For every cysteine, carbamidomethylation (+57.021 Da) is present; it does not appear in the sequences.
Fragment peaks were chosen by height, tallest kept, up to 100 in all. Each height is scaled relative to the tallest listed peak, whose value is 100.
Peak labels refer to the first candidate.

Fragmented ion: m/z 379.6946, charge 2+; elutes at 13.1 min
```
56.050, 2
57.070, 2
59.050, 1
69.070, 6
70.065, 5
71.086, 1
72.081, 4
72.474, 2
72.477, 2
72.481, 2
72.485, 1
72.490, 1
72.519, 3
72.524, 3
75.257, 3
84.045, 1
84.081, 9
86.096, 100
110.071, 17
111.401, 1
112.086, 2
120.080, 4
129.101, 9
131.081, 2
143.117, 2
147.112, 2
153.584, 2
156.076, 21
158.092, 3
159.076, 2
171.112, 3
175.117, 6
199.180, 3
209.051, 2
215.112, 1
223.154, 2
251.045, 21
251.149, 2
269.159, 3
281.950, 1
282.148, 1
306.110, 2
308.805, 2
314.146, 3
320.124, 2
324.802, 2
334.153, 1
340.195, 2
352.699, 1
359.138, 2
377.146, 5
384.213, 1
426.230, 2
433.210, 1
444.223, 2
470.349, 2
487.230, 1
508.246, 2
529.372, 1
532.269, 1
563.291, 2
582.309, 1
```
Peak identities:
- y1+ +H, 156.076
- y2+ +I, 269.159
- y3+ +A, 340.195
- y4+ +M[+15.9949], 487.230
- b2+ +IG, 171.112
- y2-H2O+, 251.149
- y6-H2O++, 314.146
- b5-CH4SO+, 426.230
- a2+, 143.117
- int. GT-CO, 131.081
- int. GT, 159.076
- int. GTM[+15.9949], 306.110
- int. TM[+15.9949]A, 320.124
- int. GTM[+15.9949]A, 377.146
- int. TM[+15.9949]AI, 433.210
- Imm-L/I, 86.096
- Imm-H, 110.071
Top hit: IGTM[+15.9949]AIH
Est. probability: 0.99
Chemical formula: C32H55N9O10S; Calculated monoisotopic mass: 757.3793 Da; Share of listed intensity explained: 57%; Backbone bonds with an ion: 5 of 6; Taxon: Nitrospira moscoviensis; Stretches of unproven order: I1-G2

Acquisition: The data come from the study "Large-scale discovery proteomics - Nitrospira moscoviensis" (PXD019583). The sample derives from Nitrospira moscoviensis. Conditions of this sample: run type: fraction series; strain: M-1; genome: NZ_CP011801.1; material: cells; medium: NOB mineral salts medium with nitrite; setting: membrane bioreactor, steady state; extract: soluble protein fraction, high pH reversed-phase fractionated; fraction: high pH fraction 4. Proteins were cut into peptides with trypsin. Note that the instrument was Q Exactive.